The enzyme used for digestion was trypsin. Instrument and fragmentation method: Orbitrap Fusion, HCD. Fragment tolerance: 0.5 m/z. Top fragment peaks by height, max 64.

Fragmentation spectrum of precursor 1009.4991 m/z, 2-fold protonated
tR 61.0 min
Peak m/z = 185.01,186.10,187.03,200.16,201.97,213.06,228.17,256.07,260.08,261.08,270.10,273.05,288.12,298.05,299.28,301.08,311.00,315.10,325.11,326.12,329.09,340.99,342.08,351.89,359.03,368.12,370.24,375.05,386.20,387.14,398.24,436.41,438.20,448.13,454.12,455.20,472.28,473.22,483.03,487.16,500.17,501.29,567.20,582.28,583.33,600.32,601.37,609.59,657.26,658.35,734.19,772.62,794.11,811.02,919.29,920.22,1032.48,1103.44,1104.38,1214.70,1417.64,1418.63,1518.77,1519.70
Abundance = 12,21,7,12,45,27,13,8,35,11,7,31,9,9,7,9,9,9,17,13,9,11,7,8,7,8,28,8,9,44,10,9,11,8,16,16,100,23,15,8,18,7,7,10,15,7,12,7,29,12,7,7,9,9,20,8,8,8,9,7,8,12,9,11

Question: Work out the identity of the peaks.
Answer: 260.08 y2, 375.05 y3, 472.28 y4, 600.32 y5, 657.26 y6, 919.29 y8, 1032.48 y9, 1103.44 y10, 1417.64 y13, 1518.77 y14, 201.97 b2, 273.05 b3, 387.14 b4, 500.17 b5, 601.37 b6, 1418.63 b14, 454.12 y4-H2O, 455.20 y4-NH3, 582.28 y5-H2O, 1214.70 y11-NH3, 185.01 b2-NH3, 256.07 b3-NH3, 370.24 b4-NH3, 483.03 b5-NH3, 359.03 a4, 583.33 b6-H2O or y5-NH3, 473.22 y4 13C, 501.29 b5 13C, 920.22 y8 13C

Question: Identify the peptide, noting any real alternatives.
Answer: SNANITGEQALFDGQPDLK
Assignment confidence: confident

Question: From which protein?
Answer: Transcription factor SPATULA (SPT, Q9FUA4), residues 351 to 369; number of other genes with the same peptide: 3.